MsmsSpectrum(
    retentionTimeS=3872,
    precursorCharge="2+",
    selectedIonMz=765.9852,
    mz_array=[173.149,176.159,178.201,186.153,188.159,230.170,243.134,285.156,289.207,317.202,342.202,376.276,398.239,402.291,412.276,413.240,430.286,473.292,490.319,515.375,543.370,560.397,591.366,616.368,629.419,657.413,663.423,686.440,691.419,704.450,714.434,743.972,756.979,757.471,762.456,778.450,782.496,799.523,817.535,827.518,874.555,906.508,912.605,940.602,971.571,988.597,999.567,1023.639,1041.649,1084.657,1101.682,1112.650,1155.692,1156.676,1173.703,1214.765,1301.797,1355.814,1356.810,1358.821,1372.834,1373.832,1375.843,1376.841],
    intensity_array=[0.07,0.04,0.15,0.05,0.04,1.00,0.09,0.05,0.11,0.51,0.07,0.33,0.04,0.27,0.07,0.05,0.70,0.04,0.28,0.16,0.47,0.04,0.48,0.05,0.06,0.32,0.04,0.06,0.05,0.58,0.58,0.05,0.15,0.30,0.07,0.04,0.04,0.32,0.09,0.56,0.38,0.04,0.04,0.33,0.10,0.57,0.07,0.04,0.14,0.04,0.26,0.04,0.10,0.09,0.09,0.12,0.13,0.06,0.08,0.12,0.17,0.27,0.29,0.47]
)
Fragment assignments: [(376.276, "y_1"), (490.319, "y_2"), (591.366, "y_3"), (704.450, "y_4"), (817.535, "y_5"), (874.555, "y_6"), (988.597, "y_7"), (1101.682, "y_8"), (1214.765, "y_9"), (317.202, "b_1"), (430.286, "b_2"), (543.370, "b_3"), (657.413, "b_4"), (714.434, "b_5"), (827.518, "b_6"), (940.602, "b_7"), (1041.649, "b_8"), (1155.692, "b_9"), (473.292, "y_2-NH3"), (686.440, "y_4-H2O"), (799.523, "y_5-H2O"), (971.571, "y_7-NH3"), (1084.657, "y_8-NH3"), (412.276, "b_2-H2O"), (1023.639, "b_8-H2O"), (289.207, "a_1"), (402.291, "a_2"), (515.375, "a_3"), (629.419, "a_4"), (912.605, "a_7"), (756.979, "p-H2O(2+)"), (757.471, "p-NH3(2+)"), (285.156, "internal ING"), (398.239, "internal LING"), (230.170, "intact tag")]
Candidate: (tmt)-SLINGILTNK(tmt), 99%
Modified residues: a TMT 6/10/11-plex tag on the N-terminus and a TMT 6/10/11-plex tag on K10 | Molecular formula: C63[13C]8H125N15[15N]2O19 | Theoretical neutral mass: 1529.9547 Da | Precursor mass error: +0.8 ppm | Bond coverage: 9 of 9 | Source protein: 17-beta-hydroxysteroid dehydrogenase 13 (Hsd17b13, Q8VCR2) | Neutral mass: 1529.956 Da

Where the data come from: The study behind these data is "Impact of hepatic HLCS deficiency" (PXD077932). The sample was obtained from Mus musculus. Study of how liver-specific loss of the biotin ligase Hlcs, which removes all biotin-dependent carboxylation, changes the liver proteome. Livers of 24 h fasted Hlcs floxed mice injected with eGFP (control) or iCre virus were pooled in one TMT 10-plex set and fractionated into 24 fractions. Conditions of this sample: run type: fraction series; material: liver; genotype: Hlcs floxed; time: 24 h fasted; tmt mix: eGFP-injected control and iCre-injected Hlcs liver knockout; fraction: 24. The protease used was trypsin. Instrument: Orbitrap Fusion Lumos; fragmentation: HCD.